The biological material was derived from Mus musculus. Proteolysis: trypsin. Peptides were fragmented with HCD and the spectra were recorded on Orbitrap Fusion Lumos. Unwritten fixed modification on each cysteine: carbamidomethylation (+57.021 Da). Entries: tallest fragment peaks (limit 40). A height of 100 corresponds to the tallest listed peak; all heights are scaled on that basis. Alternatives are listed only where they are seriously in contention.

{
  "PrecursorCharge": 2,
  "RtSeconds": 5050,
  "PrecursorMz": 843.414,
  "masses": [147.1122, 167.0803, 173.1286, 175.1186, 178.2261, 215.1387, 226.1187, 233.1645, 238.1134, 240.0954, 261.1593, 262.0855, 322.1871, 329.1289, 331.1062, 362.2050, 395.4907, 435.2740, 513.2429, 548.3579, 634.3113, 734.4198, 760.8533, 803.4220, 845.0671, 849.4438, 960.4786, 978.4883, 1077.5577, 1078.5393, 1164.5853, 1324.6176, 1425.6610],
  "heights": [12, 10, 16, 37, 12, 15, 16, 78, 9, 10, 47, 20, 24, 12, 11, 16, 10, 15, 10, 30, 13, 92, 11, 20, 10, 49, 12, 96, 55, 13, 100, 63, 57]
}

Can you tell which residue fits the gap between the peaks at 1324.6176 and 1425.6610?
Gap: 101.0434 | Match: threonine (T) | Residue mass: 101.0477

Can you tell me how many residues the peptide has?
Peptide length = 14 residues.

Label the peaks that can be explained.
[(175.12, "y1 +R"), (322.19, "y2 +F"), (435.27, "y3 +I"), (548.36, "y4 +L"), (734.42, "y6 +GE"), (849.44, "y7 +D"), (978.49, "y8 +E"), (1077.56, "y9 +V"), (1164.59, "y10 +S"), (1324.62, "y11 +C"), (1425.66, "y12 +T"), (261.16, "b2 +FL"), (362.21, "b3 +T"), (960.48, "y8-H2O"), (233.16, "a2"), (215.14, "internal LT"), (262.09, "internal TC")]

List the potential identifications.
FLTCSVEDGELIFR
Estimated probability: 0.99